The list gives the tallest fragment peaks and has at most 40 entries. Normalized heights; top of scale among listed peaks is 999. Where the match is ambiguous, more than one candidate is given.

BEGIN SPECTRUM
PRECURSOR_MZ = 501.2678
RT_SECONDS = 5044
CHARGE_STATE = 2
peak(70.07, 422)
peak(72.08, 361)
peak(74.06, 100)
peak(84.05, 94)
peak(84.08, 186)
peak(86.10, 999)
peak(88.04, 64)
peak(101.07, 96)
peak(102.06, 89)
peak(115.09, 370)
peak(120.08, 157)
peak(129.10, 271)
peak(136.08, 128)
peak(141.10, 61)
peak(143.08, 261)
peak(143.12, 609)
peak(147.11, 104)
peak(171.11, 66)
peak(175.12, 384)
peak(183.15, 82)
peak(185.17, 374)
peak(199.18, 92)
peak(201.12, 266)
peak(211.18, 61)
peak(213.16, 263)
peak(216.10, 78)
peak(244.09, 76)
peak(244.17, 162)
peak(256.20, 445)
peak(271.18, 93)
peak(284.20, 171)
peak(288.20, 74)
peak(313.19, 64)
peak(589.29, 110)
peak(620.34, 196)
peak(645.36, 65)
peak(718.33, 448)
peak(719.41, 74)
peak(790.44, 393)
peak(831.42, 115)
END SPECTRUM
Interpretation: (+57.02)-LIEVEGER
ID confidence: strong, 85%
Close rivals: n/a
Chemical formula: C42H72N12O16
Precursor mass error: +2.1 ppm
Bonds covered: 4 of 7
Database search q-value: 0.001
Neutral mass: 1000.521 Da
Residues whose order the peaks leave open: V4-E7
Assignments:
86.10: immonium L/I
143.12: a1+
718.33: y6+
256.20: a2+
175.12: y1+
72.08: immonium V
284.20: b2+
831.42: y7+
589.29: y5+
84.05: immonium E-H2O
102.06: immonium E
171.11: b1+

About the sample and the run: Conditions of this sample: organism: Synechococcus; treatment: cyanophage infection. Digestion enzyme: trypsin. Note that the data were acquired on Q Exactive with HCD fragmentation.